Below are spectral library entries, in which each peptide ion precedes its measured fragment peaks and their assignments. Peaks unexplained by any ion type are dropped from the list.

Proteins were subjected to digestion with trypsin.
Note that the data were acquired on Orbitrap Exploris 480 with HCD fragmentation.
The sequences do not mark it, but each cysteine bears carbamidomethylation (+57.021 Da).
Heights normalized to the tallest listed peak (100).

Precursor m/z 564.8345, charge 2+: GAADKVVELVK
101.07 <40> [a2]
102.06 <16> [imm. E]
129.07 <36> [b2]
129.10 <88> [y1-H2O]
130.09 <43> [y1-NH3]
147.11 <100> [y1]
200.10 <15> [b3]
244.13 <12> [internal DK]
246.18 <24> [y2]
287.13 <11> [a4]
315.13 <12> [b4]
359.27 <13> [y3]
465.29 <14> [y8++]
488.31 <10> [y4]
500.81 <33> [y9++]
536.33 <13> [y10++]
542.29 <22> [b6]
587.38 <26> [y5]
641.36 <13> [b7]
686.45 <37> [y6]
770.40 <34> [b8]
814.54 <19> [y7]
883.49 <45> [b9]
929.57 <18> [y8]
982.57 <18> [b10]
1000.61 <14> [y9]
Confidence: confident

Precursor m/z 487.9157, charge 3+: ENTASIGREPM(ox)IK
102.05 <23> [a1]
129.10 <33> [y1-H2O]
130.09 <9> [y1-NH3]
131.08 <7> [internal AS-CO]
145.10 <6> [internal TA-CO]
147.11 <24> [y1]
159.08 <6> [internal AS]
173.09 <8> [internal TA]
216.10 <5> [a2]
226.08 <19> [b2-H2O]
244.09 <6> [b2]
260.20 <8> [y2]
327.13 <14> [b3-H2O]
391.73 <10> [y7-CH4SO++]
423.73 <29> [y7++]
448.27 <6> [y8-CH4SO++]
480.27 <26> [y8++]
491.79 <34> [y9-CH4SO++]
504.28 <7> [y4]
514.79 <6> [y9-H2O++]
523.79 <100> [y9++]
527.31 <16> [y10-CH4SO++]
559.31 <58> [y10++]
577.83 <16> [y11-CH4SO++]
609.83 <42> [y11++]
666.85 <6> [y12++]
789.42 <7> [y6]
846.46 <7> [y7]
Confidence: confident

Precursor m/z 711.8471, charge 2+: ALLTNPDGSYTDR
136.08 <10> [imm. Y]
157.13 <16> [a2]
175.12 <13> [y1]
185.13 <31> [b2]
187.14 <21> [internal LT-CO]
197.13 <5> [internal LT-H2O]
215.14 <17> [internal LT]
216.10 <5> [internal TN]
298.21 <12> [b3]
311.17 <6> [internal LTN-H2O]
329.18 <4> [internal LTN]
381.25 <6> [b4-H2O]
399.26 <6> [b4]
455.70 <21> [y8++]
495.29 <5> [b5-H2O]
512.72 <4> [y9++]
698.31 <18> [y6]
813.34 <16> [y7]
892.38 <5> [y8-H2O]
910.39 <100> [y8]
1024.43 <16> [y9]
1125.48 <25> [y10]
1238.58 <6> [y11]
Confidence: confident

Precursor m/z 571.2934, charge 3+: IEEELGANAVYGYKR
102.05 <18> [imm. E]
129.07 <5> [internal GA]
136.08 <20> [imm. Y]
171.11 <7> [internal LG]
175.12 <24> [y1]
186.09 <6> [internal AN]
215.14 <95> [a2]
231.10 <14> [internal EE-CO]
241.08 <20> [internal EE-H2O]
243.11 <6> [internal GAN]
243.13 <77> [b2]
259.09 <37> [internal EE]
303.21 <6> [y2]
314.14 <10> [internal GANA]
343.68 <9> [y5++]
354.17 <6> [b3-H2O]
370.12 <10> [internal EEE-H2O]
372.18 <19> [b3]
388.14 <14> [internal EEE]
466.28 <6> [y3]
485.76 <11> [y8++]
501.22 <10> [b4]
521.28 <11> [y9++]
523.30 <35> [y4]
549.79 <65> [y10++]
606.33 <49> [y11++]
661.84 <11> [y12-H2O++]
669.33 <6> [y5-NH3]
670.85 <20> [y12++]
686.36 <100> [y5]
726.37 <21> [y13-H2O++]
735.37 <49> [y13++]
785.43 <45> [y6]
790.89 <13> [y14-H2O++]
799.89 <30> [y14++]
856.47 <33> [y7]
927.45 <6> [b9]
953.49 <6> [y8-NH3]
970.51 <37> [y8]
1041.55 <18> [y9]
1081.54 <7> [y10-NH3]
1098.57 <47> [y10]
1211.66 <13> [y11]
Confidence: confident